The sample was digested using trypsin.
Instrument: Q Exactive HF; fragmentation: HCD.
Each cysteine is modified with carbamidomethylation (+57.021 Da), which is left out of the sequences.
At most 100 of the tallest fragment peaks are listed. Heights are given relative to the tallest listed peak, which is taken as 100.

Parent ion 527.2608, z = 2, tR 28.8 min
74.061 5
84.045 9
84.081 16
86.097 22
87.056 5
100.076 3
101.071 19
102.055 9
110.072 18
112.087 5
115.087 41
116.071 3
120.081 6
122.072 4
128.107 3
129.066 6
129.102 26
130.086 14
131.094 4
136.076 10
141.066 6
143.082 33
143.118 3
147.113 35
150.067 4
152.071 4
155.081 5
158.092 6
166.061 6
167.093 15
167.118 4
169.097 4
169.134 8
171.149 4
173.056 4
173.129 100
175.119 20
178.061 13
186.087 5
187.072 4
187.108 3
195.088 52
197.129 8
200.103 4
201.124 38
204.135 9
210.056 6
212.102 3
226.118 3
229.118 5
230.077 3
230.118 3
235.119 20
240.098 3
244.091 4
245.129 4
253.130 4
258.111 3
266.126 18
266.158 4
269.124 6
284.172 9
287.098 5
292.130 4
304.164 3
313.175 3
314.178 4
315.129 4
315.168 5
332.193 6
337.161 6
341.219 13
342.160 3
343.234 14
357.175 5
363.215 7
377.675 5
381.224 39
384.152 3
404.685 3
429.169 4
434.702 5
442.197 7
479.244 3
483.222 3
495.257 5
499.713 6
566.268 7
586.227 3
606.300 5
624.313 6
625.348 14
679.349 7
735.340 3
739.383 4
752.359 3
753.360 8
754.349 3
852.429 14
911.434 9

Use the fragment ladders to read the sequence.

The neutral mass of the precursor (m/z 527.2608, 2+) is 1052.507 Da.

y ions read from the C-terminal end; the starting point is water plus a proton (19.018):
y1 147.113: +128.095 = K
y2 284.172: +137.059 = H
y3 381.224: +97.052 = P
y5 625.348: +244.124 = maybe F + P, or L/I + M; order not shown
y6 739.383: +114.035 = N
y8 911.434: +172.051 = maybe D + G; order not shown
Final y -> MH+: 142.08 = perhaps A + A

Reading from the N-terminal end, the b series starts at a proton (1.007):
b2 143.082: +142.075 = perhaps A + A
b3 200.103: +57.021 = G
b4 315.129: +115.026 = D
b5 429.169: +114.040 = N

That gives (142.075 Da)GDN(244.124 Da)PHK; these steps do not settle the rest.

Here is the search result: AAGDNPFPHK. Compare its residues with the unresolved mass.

AA weighs 142.074, for the gap of 142.075.
PF weighs 244.121, for the gap of 244.124.
Peptide mass: 1052.504 Da (calculated).

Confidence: 0.99
Peaks accounted for: 147.113 [y1]; 284.172 [y2]; 381.224 [y3]; 625.348 [y5]; 313.175 [y5^2]; 739.383 [y6]; 911.434 [y8]; 143.082 [b2]; 200.103 [b3]; 315.129 [b4]; 429.169 [b5]; 129.102 [y1-H2O]; 130.086 [y1-NH3]; 266.158 [y2-H2O]; 363.215 [y3-H2O]; 483.222 [y9-NH3^2]; 115.087 [a2]; 244.091 [internal AGD]; 287.098 [internal GDN]; 384.152 [internal GDNP]; 84.081 [immonium K-NH3]; 87.056 [immonium N]; 110.072 [immonium H]; 120.081 [immonium F]